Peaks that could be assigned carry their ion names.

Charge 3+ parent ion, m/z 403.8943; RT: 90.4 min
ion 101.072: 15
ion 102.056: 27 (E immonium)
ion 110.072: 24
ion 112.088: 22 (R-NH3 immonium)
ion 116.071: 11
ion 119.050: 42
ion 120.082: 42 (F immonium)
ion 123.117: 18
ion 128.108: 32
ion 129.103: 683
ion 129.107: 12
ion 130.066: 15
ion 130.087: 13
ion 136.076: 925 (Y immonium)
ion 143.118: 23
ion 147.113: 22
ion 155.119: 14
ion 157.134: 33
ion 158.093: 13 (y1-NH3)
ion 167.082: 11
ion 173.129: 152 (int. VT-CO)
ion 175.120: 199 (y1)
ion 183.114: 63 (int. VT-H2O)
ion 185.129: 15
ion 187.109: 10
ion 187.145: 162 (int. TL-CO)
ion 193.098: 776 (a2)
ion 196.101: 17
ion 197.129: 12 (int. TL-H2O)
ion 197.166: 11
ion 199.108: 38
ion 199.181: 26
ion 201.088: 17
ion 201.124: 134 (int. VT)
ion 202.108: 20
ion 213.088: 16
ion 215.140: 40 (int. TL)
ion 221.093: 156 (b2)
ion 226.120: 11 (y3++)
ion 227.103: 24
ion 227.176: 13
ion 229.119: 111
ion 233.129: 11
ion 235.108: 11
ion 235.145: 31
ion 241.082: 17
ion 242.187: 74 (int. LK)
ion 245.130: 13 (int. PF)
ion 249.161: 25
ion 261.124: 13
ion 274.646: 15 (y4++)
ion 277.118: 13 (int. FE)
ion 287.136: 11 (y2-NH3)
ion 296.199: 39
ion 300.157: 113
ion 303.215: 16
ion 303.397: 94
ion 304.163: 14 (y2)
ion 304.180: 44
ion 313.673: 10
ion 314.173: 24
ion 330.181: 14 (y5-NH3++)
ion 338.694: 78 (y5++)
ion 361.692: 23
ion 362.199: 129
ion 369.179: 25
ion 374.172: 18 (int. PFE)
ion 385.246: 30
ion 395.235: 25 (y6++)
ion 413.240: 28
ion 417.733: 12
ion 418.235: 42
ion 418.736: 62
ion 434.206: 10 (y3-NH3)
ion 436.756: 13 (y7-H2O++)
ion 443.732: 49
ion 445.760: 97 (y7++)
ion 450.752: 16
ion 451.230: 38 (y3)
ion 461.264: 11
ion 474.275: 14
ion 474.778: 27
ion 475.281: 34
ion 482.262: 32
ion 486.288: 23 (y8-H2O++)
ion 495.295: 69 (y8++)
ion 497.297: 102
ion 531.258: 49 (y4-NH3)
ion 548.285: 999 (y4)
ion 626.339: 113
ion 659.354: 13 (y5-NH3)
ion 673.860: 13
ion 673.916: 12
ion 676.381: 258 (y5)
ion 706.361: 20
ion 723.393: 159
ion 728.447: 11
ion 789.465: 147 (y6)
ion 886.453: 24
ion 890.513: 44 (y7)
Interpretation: GYVTLKPFER - 99%
Modified residues: none; Formula: C57H88N14O15; Theoretical neutral mass: 1208.6554 Da; Mass error: +4.7 ppm; Explained intensity: 64%; Precursor neutral mass: 1208.661 Da; Order not shown by the fragments: G1-Y2

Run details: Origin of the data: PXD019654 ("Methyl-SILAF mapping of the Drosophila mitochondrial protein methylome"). Species: Drosophila melanogaster. Proteins were proteolysed with trypsin. Fragmentation was done with HCD.